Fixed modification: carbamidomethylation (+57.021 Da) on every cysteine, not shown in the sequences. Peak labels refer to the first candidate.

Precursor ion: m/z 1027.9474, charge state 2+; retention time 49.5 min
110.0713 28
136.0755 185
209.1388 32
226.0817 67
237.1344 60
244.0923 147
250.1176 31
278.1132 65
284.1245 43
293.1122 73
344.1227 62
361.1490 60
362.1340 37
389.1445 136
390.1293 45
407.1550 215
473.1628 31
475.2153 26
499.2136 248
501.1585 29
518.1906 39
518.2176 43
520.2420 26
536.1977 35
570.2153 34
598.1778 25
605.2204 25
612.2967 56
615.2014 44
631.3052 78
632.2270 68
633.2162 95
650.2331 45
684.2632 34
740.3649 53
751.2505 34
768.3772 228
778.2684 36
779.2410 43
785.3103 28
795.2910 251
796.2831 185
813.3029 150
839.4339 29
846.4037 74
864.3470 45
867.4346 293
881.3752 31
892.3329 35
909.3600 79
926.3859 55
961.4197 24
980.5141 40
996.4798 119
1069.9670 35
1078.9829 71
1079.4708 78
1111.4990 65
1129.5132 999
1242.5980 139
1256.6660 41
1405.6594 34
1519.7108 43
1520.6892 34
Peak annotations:
mz,ion
499.2136,y4
612.2967,y5 +I
846.4037,y7 +SF
961.4197,y8 +D
1129.5132,y10 +PA
1242.5980,y11 +I
1405.6594,y12 +Y
1519.7108,y13 +N
244.0923,b2 +EN
407.1550,b3 +Y
536.1977,b4 +E
813.3029,b6 +NY
926.3859,b7 +I
1111.4990,y10-H2O
226.0817,b2-H2O
389.1445,b3-H2O
390.1293,b3-NH3
518.1906,b4-H2O
632.2270,b5-H2O
633.2162,b5-NH3
795.2910,b6-H2O
796.2831,b6-NH3
909.3600,b7-NH3
785.3103,a6
209.1388,int. HV-CO
237.1344,int. HV
250.1176,int. NY-CO
278.1132,int. NY
284.1245,int. PAD
293.1122,int. YE
520.2420,int. ENYI
570.2153,int. YENY
631.3052,int. PADSFI
110.0713,Imm-H
136.0755,Imm-Y
Assignment: ENYENYIPADSFIHVED (99%)
Mods: none
Chemical formula: C92H127N21O33
Matched intensity: 70%
Species: Homo sapiens
Observed mass: 2053.880 Da
Order taken from the database: E1-N2, P8-A9, S11-F12, H14-D17

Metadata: The sample is from Homo sapiens. Fragmentation: HCD.